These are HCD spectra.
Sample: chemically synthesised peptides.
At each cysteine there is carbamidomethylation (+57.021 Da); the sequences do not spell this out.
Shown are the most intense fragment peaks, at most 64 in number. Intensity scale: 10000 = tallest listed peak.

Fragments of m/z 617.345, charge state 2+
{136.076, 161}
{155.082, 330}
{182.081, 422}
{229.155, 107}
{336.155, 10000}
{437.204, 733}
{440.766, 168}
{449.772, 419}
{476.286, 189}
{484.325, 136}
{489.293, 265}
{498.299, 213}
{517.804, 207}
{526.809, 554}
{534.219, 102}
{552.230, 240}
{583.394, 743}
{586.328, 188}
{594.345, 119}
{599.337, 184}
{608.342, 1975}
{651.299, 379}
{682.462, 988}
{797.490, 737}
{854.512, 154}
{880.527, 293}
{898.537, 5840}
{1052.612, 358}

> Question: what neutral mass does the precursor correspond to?
It is 1232.675 Da, since (m/z − 1.00728) × 2 gives that value.

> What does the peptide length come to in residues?
11 residues in total.

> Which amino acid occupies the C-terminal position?
Y, tyrosine.

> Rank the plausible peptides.
LRLTVVDTPGY (firm, 99%)

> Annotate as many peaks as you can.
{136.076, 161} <immonium Y>
{155.082, 330} <internal PG>
{182.081, 422} <y1>
{229.155, 107} <?>
{336.155, 10000} <y3>
{437.204, 733} <y4>
{440.766, 168} <b8-H2O(2+)>
{449.772, 419} <b8(2+)>
{476.286, 189} <?>
{484.325, 136} <b4>
{489.293, 265} <b9-H2O(2+)>
{498.299, 213} <b9(2+)>
{517.804, 207} <b10-H2O(2+)>
{526.809, 554} <b10(2+)>
{534.219, 102} <y5-H2O>
{552.230, 240} <y5>
{583.394, 743} <b5>
{586.328, 188} <?>
{594.345, 119} <?>
{599.337, 184} <?>
{608.342, 1975} <precursor-H2O(2+)>
{651.299, 379} <y6>
{682.462, 988} <b6>
{797.490, 737} <b7>
{854.512, 154} <?>
{880.527, 293} <b8-H2O>
{898.537, 5840} <b8>
{1052.612, 358} <b10>

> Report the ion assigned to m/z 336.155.
mz=336.155; ion=y3; description=the last 3 residues (PGY), charge 1+

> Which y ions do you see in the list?
y1, y3, y4, y5 and y6.

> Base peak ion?
Identity of m/z 336.155: y3 - the last 3 residues (PGY), charge 1+.